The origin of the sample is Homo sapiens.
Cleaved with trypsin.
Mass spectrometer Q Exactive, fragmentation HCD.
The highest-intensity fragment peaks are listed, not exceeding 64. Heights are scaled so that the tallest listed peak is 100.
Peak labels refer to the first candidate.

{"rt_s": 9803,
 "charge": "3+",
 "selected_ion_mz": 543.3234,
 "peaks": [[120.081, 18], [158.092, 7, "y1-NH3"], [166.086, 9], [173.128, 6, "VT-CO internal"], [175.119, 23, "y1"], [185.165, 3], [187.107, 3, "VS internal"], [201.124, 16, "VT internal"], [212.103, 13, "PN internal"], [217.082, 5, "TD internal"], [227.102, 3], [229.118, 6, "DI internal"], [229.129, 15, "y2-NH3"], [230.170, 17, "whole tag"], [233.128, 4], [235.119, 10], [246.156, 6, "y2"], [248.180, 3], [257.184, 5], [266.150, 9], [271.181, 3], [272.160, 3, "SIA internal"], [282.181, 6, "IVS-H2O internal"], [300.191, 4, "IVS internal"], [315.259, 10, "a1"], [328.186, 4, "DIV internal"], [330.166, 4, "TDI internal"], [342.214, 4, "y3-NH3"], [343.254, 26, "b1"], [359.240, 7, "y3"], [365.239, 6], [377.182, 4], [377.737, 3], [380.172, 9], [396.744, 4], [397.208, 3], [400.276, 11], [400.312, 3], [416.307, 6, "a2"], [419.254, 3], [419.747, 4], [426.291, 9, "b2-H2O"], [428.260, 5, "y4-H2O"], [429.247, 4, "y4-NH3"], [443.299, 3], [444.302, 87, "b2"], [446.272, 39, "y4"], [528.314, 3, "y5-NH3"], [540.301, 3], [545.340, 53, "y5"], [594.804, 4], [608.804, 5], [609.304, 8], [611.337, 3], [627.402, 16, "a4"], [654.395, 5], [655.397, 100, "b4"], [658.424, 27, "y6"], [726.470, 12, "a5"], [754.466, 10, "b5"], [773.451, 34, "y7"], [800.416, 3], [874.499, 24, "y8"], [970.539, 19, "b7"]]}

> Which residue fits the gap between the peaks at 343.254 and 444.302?
Measured gap 101.048 versus residue mass 101.048: a match to threonine (T).

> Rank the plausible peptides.
* [TMT6plex]-LTPNVTDIVSIAR - almost certain

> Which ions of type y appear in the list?
y1, y2, y3, y4, y5, y6, y7 and y8.

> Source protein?
Dihydropyrimidine dehydrogenase [NADP(+)] (DPYD, Q12882), residues 710 to 722.